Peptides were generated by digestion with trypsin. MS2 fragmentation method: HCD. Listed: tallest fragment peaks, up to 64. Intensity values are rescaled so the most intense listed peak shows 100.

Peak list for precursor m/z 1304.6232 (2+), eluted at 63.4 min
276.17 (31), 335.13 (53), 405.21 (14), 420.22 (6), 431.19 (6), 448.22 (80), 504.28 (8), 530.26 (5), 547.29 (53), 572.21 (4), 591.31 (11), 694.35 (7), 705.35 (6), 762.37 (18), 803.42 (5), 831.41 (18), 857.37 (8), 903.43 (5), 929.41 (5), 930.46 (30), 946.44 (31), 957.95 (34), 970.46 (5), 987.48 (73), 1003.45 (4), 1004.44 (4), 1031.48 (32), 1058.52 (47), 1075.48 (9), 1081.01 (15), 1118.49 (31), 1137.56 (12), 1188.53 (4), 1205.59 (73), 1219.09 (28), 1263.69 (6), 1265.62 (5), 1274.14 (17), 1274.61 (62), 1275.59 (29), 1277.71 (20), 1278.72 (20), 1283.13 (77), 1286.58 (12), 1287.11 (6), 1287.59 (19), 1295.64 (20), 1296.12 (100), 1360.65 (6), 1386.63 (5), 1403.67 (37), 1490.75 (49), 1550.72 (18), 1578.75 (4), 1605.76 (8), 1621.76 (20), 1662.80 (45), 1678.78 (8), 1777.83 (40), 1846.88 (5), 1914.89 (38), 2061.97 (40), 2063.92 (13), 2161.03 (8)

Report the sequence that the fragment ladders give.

The uncharged mass of the precursor at m/z 1304.6232 (2+) is 2607.232 Da.

Reading from the C-terminal end, the y series starts at water plus a proton (19.018):
y2 276.17: +257.15 = a gap consistent with E + K, or R + T
y3 405.21: +129.04 = E
y4 504.28: +99.07 = V
y5 591.31: +87.03 = S
y6 705.35: +114.04 = N
y7 762.37: +57.02 = G
y9 930.46: +168.09 = a gap consistent with A + P
y10 987.48: +57.02 = G
y11 1058.52: +71.04 = A
y12 1205.59: +147.07 = F
y ion 1490.75: +285.16 = a gap consistent with E + R, or V + W
y ion 1662.80: +172.05 = a gap consistent with D + G
y ion 1777.83: +115.03 = D
y ion 1914.89: +137.06 = H
y ion 2061.97: +147.08 = F
y ion 2161.03: +99.06 = V
Between the last y ion and the whole peptide (MH+): 447.21 = a gap, not read here

Reading from the N-terminal end, the b series starts at a proton (1.007):
b ion 335.13: +334.12 = a gap, not read here
b ion 448.22: +113.09 = L/I
b ion 547.29: +99.07 = V
b ion 694.35: +147.06 = F
b ion 831.41: +137.06 = H
b ion 946.44: +115.03 = D
b ion 1003.45: +57.01 = G
b ion 1118.49: +115.04 = D
b ion 1550.72: +432.23 = a gap, not read here
b ion 1621.76: +71.04 = A
b ion 1678.78: +57.02 = G
b ion 1846.88: +168.10 = a gap consistent with A + P

Together the steps give [gap 334.12]LVFHDGD[gap 285.16]FAG[gap 168.10]GNSVE[gap 257.15], with each open stretch written as its mass. I and L are not distinguished.

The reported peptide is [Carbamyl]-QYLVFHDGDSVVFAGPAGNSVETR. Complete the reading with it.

- [Carbamyl]-QY: calculated 334.128, observed 334.12
- SVV: calculated 285.169, observed 285.16
- PA: calculated 168.090, observed 168.10
- TR: calculated 257.149, observed 257.15
The peptide's calculated mass is 2607.235 Da.

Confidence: 99%
Peak assignments:
276.17 → y2
405.21 → y3
504.28 → y4
591.31 → y5
705.35 → y6
762.37 → y7
930.46 → y9
987.48 → y10
1058.52 → y11
1205.59 → y12
1490.75 → y15
1662.80 → y17
1777.83 → y18
1914.89 → y19
957.95 → y19^2
2061.97 → y20
1031.48 → y20^2
2161.03 → y21
1081.01 → y21^2
1137.56 → y22^2
1219.09 → y23^2
335.13 → b2
448.22 → b3
547.29 → b4
694.35 → b5
831.41 → b6
946.44 → b7
1003.45 → b8
1118.49 → b9
1550.72 → b13
1621.76 → b14
1678.78 → b15
1846.88 → b17
970.46 → y10-NH3
431.19 → b3-NH3
530.26 → b4-NH3
929.41 → b7-NH3
1286.58 → b11-H2O
1386.63 → b12-NH3
420.22 → a3
803.42 → a6
1296.12 → prec-NH3^2
1287.59 → b11-H2O isotope